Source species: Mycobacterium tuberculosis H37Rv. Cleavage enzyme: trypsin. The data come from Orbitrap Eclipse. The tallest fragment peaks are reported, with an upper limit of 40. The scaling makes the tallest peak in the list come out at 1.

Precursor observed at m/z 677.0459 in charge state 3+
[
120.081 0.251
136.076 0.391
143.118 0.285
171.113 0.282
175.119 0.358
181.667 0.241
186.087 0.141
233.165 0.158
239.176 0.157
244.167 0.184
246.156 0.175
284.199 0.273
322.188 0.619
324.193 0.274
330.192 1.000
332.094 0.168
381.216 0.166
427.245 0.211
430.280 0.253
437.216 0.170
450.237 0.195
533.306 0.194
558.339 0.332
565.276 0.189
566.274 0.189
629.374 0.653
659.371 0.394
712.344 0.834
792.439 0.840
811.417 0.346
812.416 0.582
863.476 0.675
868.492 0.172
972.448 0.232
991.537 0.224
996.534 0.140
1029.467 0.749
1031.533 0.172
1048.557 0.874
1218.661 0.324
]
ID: VAIVTGAAQGIGQAYAQALAR [confident, 99%]
Mods: none | Elemental formula: C89H149N27O27 | Calculated monoisotopic mass: 2028.1116 Da | Mass error: +2.1 ppm | Bond coverage: 13 of 20 | Taxon: Mycobacterium tuberculosis | Observed mass: 2028.116 Da | Order not fixed by the main ion series: V1-A2, V4-Q9, A18-L19
Peak identities: 136.076 [imm(Y)] | 143.118 [a2+] | 171.113 [b2+] | 175.119 [y1+] | 186.087 [internal QG] | 246.156 [y2+] | 284.199 [b3+] | 430.280 [y4+] | 558.339 [y5+] | 629.374 [y6+] | 792.439 [y7+] | 863.476 [y8+] | 868.492 [b10+] | 991.537 [y9+] | 1031.533 [y10-NH3+] | 1048.557 [y10+] | 1218.661 [y12+]